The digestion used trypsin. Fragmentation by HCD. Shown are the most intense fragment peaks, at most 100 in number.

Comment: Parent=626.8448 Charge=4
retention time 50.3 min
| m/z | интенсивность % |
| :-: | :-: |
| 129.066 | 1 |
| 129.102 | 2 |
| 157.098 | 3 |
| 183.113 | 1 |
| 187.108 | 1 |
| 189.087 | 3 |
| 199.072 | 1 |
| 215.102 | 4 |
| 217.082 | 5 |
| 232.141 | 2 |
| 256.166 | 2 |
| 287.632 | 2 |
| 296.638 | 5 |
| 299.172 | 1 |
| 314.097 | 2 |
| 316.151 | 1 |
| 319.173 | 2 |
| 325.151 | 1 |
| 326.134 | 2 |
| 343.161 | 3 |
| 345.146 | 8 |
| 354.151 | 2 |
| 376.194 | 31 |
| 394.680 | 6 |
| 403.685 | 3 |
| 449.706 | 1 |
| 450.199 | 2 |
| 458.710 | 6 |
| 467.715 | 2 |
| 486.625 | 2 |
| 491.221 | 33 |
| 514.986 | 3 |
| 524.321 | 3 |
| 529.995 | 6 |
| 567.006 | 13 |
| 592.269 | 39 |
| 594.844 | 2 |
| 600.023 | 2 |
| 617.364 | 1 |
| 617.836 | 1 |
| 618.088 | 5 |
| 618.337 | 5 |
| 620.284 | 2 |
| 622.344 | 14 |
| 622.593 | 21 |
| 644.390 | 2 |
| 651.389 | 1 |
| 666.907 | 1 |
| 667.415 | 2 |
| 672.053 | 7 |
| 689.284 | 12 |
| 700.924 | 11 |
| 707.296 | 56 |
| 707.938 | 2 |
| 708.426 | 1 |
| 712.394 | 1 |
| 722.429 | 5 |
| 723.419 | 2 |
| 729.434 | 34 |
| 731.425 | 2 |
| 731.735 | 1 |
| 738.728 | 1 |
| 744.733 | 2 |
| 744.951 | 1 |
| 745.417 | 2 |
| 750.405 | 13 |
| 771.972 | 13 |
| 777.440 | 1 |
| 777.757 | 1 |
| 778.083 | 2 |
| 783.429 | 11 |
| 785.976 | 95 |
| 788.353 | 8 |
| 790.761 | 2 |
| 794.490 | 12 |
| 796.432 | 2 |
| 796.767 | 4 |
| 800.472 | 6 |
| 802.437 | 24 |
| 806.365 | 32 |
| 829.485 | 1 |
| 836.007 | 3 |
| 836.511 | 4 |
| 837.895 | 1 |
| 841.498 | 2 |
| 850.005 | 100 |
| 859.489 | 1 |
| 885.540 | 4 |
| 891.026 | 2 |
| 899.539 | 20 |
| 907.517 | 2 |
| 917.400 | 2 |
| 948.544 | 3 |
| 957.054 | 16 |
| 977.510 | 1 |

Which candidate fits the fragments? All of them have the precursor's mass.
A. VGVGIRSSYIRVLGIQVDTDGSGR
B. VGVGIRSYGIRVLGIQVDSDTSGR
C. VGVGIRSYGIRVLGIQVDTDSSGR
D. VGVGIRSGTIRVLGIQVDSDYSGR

The answer is VGVGIRSSYIRVLGIQVDTDGSGR, option A.

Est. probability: 99%
Fragment annotation: a2 = 129.102 | b2 = 157.098 | int VD-CO = 187.108 | int DT-CO = 189.087 | int DT-H2O = 199.072 | int VD = 215.102 | int DT = 217.082 | y2 = 232.141 | b3 = 256.166 | y6-H2O 2+ = 287.632 | y6 2+ = 296.638 | int GIQ = 299.172 | int VDT = 316.151 | y3 = 319.173 | int QVD = 343.161 | y7-H2O 2+ = 345.146 | y7 2+ = 354.151 | y4 = 376.194 | y8-H2O 2+ = 394.680 | y8 2+ = 403.685 | y9-H2O 2+ = 458.710 | y9 2+ = 467.715 | b14 3+ = 486.625 | y5 = 491.221 | b15 3+ = 524.321 | b16 3+ = 567.006 | y6 = 592.269 | b11 2+ = 594.844 | b17 3+ = 600.023 | precursor-H2O 4+ = 622.344 | precursor-NH3 4+ = 622.593 | b7-H2O = 651.389 | b19 3+ = 672.053 | y7-H2O = 689.284 | b13 2+ = 700.924 | y7 = 707.296 | b14 2+ = 729.434 | y21 3+ = 750.405 | y22 3+ = 783.429 | b15 2+ = 785.976 | y8-H2O = 788.353 | y23 3+ = 802.437 | y8 = 806.365 | b16-NH3 2+ = 841.498 | b16 2+ = 850.005 | b17-NH3 2+ = 891.026 | b17 2+ = 899.539 | y9-NH3 = 917.400 | b18-NH3 2+ = 948.544 | b18 2+ = 957.054